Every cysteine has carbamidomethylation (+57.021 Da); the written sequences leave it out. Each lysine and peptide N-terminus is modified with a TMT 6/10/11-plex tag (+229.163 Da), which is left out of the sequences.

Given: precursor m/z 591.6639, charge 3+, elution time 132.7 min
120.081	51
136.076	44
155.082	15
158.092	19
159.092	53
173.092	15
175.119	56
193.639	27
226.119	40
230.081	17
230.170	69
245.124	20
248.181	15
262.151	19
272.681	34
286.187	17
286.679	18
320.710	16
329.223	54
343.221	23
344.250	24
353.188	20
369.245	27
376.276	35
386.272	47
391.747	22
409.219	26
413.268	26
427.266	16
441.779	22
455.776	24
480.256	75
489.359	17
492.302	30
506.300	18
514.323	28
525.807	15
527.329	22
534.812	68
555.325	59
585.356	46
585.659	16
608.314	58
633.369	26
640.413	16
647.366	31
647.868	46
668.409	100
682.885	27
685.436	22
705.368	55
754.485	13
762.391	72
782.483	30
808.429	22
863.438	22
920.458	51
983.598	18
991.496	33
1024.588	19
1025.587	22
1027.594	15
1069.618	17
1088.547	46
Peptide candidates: {"RWLPAGTGPQAFSR": "firm"}
PTMs: only the fixed ones | Theoretical neutral mass: 1771.9685 Da | Mass error: +0.8 ppm | Share of listed intensity explained: 68% | Backbone bonds with an ion: 13 of 13 | From protein: Vasodilator-stimulated phosphoprotein (VASP, P50552) | Organism: Homo sapiens | Precursor neutral mass: 1771.970 Da | Stretches of unproven order: none
Assigned peaks:
- imm F, 120.081
- int(GP), 155.082
- y1-NH3, 158.092
- imm W, 159.092
- y1, 175.119
- b1 2+, 193.639
- int(PQ), 226.119
- cleaved tag, 230.170
- y2-NH3, 245.124
- y2, 262.151
- b2 2+, 286.679
- b3 2+, 343.221
- y6 2+, 353.188
- b1, 386.272
- b4 2+, 391.747
- y3, 409.219
- b5 2+, 427.266
- b6 2+, 455.776
- y4, 480.256
- b7 2+, 506.300
- b8-H2O 2+, 525.807
- b8 2+, 534.812
- b2-NH3, 555.325
- p-H2O 3+, 585.659
- y5, 608.314
- b10 2+, 647.366
- b10 2+ isotope, 647.868
- b3-NH3, 668.409
- b11 2+, 682.885
- b3, 685.436
- y6, 705.368
- y7, 762.391
- b4, 782.483
- y8, 863.438
- y9, 920.458
- y10, 991.496
- y11, 1088.547

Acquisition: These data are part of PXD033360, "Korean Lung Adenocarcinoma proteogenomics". Taxon: Homo sapiens. Sample conditions: material: lung tissue; clinical group: never-smoker lung adenocarcinoma without EGFR or ALK alteration; extract: tryptic peptides, high-pH reversed-phase fraction, global proteome; fraction: 16. The peptides come from proteins digested with trypsin. Data were collected with HCD fragmentation on Q Exactive.